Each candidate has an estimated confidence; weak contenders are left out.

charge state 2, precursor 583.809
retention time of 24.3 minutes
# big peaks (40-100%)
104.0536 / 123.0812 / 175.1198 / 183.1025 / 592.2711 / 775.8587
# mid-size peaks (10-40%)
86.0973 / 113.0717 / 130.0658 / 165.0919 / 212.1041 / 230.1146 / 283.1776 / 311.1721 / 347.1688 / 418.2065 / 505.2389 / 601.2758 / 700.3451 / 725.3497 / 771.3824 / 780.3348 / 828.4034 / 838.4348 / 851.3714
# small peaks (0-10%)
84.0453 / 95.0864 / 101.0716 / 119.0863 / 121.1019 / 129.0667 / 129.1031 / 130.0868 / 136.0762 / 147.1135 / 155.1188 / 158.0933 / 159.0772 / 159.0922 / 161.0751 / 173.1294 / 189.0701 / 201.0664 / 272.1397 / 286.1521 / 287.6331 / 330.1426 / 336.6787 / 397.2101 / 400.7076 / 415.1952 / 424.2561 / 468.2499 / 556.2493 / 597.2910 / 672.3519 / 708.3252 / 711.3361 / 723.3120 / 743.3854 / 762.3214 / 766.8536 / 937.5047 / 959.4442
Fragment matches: 147.1135 y1 +K, 397.2101 y3 +SY, 468.2499 y4 +A, 597.2910 y5 +E, 725.3497 y6 +Q, 838.4348 y7 +L, 937.5047 y8 +V, 129.0667 b2 +AG, 230.1146 b3 +T, 129.1031 y1-H2O, 130.0868 y1-NH3, 708.3252 y6-NH3, 212.1041 b3-H2O, 311.1721 b4-H2O, 424.2561 b5-H2O, 101.0716 a2, 84.0453 imm E-H2O, 86.0973 imm L/I, 136.0762 imm Y
Proposed sequence: AGTVLQEASYK
Estimated confidence: high, 99%
PTMs: none
Formula: C51H83N13O18
Calculated mass: 1165.5979 Da
Explained intensity: 18%
Backbone bonds with an ion: 8 of 10
Protein's organism: Homo sapiens
Order not fixed by the main ion series: A1-G2, S9-Y10

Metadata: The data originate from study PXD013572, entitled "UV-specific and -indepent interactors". This one is from Homo sapiens. Sample conditions: strain: U2OS Flp-In/T-REx; material: cells, chromatin-enriched fraction; treatment: UV-C irradiation; dose: 20 J/m2; time: 1 h after UV; medium: DMEM with 10% fetal bovine serum. Proteolysis was carried out with trypsin. Instrument: Q Exactive (fragmentation by HCD).